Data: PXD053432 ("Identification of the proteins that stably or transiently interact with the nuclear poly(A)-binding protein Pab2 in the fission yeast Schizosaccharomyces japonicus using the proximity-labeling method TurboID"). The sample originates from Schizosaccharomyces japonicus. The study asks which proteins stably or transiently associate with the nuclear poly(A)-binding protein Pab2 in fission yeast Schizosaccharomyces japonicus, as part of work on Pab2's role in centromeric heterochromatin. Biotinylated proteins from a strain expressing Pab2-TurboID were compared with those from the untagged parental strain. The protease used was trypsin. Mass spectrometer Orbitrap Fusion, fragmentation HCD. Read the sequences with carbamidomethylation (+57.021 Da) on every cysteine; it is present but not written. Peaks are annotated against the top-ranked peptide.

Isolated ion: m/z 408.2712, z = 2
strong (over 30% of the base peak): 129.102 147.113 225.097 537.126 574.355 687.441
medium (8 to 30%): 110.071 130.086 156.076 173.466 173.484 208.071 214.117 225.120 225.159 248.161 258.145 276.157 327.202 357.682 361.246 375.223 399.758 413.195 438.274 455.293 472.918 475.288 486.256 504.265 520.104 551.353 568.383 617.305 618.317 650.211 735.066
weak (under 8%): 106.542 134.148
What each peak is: 147.113 = y1 +K; 248.161 = y2 +T; 361.246 = y3 +I; 475.288 = y4 +N; 574.355 = y5 +V; 687.441 = y6 +L; 455.293 = b4; 568.383 = b5 +I; 129.102 = y1-H2O; 130.086 = y1-NH3; 225.159 = b2-NH3; 438.274 = b4-NH3; 551.353 = b5-NH3; 399.758 = p-NH3^2; 214.117 = VN internal; 327.202 = LVN internal
Sequence: KLVNITK (prob. 99%)
Mods: none; Explained intensity: 55%; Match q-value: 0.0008; Species: Schizosaccharomyces japonicus